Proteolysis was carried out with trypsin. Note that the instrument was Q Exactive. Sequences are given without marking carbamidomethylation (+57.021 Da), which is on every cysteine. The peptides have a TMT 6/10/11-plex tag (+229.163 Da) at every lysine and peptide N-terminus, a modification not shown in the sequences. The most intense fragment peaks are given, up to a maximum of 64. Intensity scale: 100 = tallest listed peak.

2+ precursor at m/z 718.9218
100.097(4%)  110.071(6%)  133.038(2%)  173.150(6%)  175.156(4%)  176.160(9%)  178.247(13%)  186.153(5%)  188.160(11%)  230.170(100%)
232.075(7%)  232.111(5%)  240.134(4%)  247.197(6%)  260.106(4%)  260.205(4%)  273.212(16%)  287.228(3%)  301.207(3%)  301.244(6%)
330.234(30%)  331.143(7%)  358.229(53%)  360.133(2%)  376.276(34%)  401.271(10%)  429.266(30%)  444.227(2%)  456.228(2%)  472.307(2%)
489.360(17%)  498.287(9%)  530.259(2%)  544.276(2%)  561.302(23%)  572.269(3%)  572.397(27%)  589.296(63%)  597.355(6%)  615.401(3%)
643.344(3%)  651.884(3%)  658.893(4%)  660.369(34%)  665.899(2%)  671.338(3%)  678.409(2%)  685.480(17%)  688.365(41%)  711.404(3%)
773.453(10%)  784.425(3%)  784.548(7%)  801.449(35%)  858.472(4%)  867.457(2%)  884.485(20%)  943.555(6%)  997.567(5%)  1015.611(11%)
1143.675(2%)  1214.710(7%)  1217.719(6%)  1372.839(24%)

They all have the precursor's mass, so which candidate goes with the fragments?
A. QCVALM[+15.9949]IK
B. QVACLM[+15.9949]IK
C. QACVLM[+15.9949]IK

Choice C, QACVLM[+15.9949]IK.

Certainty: very strong
Peak labels:
ion	m/z
y1	376.276
y2	489.360
b1	358.229
b2	429.266
b3	589.296
b4	688.365
b5	801.449
y3-CH4SO	572.397
y4-CH4SO	685.480
y5-CH4SO	784.548
y7-CH4SO	1015.611
b3-NH3	572.269
b4-NH3	671.338
b5-NH3	784.425
b6-CH4SO	884.485
b7-CH4SO	997.567
a1	330.234
a2	401.271
a3	561.302
a4	660.369
a5	773.453
int AC	232.075
int CV-CO	232.111
int CV	260.106
int ACV	331.143
int ACVL	444.227
whole tag	230.170